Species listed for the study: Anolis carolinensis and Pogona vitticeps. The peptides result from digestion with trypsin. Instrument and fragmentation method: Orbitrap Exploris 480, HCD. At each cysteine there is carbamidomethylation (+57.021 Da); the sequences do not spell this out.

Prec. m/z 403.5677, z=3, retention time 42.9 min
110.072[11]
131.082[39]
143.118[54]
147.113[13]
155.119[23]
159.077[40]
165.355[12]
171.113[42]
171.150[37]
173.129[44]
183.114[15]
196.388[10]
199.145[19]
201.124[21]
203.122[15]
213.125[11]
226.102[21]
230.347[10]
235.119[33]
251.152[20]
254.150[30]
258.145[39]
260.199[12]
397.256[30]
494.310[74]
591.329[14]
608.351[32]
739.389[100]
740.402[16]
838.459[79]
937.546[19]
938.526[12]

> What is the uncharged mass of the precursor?
Computed: 1207.681 Da. Method: (m/z − 1.00728) × 3.

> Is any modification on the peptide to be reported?
Nope.

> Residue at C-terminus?
Residue: lysine (K).

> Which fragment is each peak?
y1	147.113
y2	260.199
y3	397.256
y4	494.310
y5	608.351
y6	739.389
y7	838.459
b2	201.124
y5-NH3	591.329
b2-H2O	183.114
b3-H2O	254.150
a2	173.129
int. SA-CO	131.082
int. AV-CO	143.118
int. SA	159.077
int. AV	171.113
int. VV-CO	171.150
int. VV	199.145
int. PH	235.119
int. HI	251.152
int. SAV	258.145
H immonium	110.072

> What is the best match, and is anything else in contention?
1. LSAVVMNPHIK | 99%

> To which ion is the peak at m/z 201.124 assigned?
The ion observed at m/z 201.124 is b2. It represents the first 2 residues (LS), charge 1+.